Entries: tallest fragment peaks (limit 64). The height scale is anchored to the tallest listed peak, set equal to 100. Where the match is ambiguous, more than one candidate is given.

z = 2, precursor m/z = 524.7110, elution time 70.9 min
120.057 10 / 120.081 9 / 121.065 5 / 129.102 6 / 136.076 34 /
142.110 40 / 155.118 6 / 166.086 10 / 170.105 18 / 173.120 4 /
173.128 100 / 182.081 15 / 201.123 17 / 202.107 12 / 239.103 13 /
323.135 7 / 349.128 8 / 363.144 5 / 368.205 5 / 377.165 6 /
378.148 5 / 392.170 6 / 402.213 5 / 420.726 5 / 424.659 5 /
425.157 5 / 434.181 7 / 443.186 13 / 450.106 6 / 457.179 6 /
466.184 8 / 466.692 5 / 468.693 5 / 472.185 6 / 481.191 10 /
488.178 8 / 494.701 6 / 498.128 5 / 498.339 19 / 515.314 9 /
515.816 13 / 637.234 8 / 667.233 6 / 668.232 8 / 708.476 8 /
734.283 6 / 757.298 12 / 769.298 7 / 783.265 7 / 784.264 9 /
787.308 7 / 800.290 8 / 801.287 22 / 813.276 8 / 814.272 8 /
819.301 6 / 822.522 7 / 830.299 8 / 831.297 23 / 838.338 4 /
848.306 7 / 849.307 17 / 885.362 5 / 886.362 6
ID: VTDTSM[Oxidation]DTY
Estimated confidence: more likely than not
Explained peaks: 182.081 = y1 | 848.306 = y7 | 201.123 = b2 | 481.191 = y4-CH4SO | 830.299 = y7-H2O | 173.128 = a2 | 136.076 = imm. Y

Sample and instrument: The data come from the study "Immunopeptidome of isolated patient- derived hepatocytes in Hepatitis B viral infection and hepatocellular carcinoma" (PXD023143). Organism(s): Homo sapiens. Experimental condition: extract: HLA-I bound peptides (immunoprecipitation). Protease treatment was omitted before the peptides were measured. Mass spectrometer Orbitrap Fusion Lumos, fragmentation HCD.